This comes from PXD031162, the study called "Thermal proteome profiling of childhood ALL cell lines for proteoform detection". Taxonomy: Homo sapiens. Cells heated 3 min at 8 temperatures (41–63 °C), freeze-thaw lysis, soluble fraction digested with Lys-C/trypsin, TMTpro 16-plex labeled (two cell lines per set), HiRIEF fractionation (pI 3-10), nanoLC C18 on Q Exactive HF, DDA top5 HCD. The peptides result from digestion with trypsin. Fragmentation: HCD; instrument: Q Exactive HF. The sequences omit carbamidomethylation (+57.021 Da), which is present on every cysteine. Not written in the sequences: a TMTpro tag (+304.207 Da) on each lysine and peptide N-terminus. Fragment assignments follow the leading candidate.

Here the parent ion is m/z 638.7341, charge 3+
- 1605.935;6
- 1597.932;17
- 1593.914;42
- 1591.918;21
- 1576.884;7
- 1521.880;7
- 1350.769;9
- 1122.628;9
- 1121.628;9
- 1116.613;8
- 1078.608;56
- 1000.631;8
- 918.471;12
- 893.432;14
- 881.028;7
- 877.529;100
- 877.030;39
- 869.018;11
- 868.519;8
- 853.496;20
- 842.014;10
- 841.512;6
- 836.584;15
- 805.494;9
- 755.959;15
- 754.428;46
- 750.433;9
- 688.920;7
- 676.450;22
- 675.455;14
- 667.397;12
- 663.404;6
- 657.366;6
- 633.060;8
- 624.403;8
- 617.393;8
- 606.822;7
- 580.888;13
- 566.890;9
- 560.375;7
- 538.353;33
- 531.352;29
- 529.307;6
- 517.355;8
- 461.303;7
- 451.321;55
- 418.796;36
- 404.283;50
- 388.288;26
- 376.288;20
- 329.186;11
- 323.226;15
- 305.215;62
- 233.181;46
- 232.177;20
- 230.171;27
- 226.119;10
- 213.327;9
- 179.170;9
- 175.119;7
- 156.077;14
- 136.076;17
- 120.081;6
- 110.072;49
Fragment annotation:
mz,ion
305.215,intact tag
1078.608,y_7+
451.321,y_1+
404.283,b_1+
754.428,y_4+
418.796,b_2++
538.353,y_2+
531.352,b_4++
853.496,y_5+
376.288,a_1+
836.584,b_2+
755.959,y_8++
580.888,b_5++
667.397,y_3+
633.060,precursor-NH3+++
624.403,b_6++
688.920,b_7++
Plausible peptides:
  VKPQVSESK | 0.99
Chemical formula: C67[13C]21H151N15[15N]6O24
Theoretical neutral mass: 1913.1767 Da
Precursor error: +1.9 ppm
Intensity explained: 40%
Backbone bonds with an ion: 7 of 8
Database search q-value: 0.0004
Source protein: Acyl-coenzyme A thioesterase 8 (ACOT8, O14734)
Residues: 310-318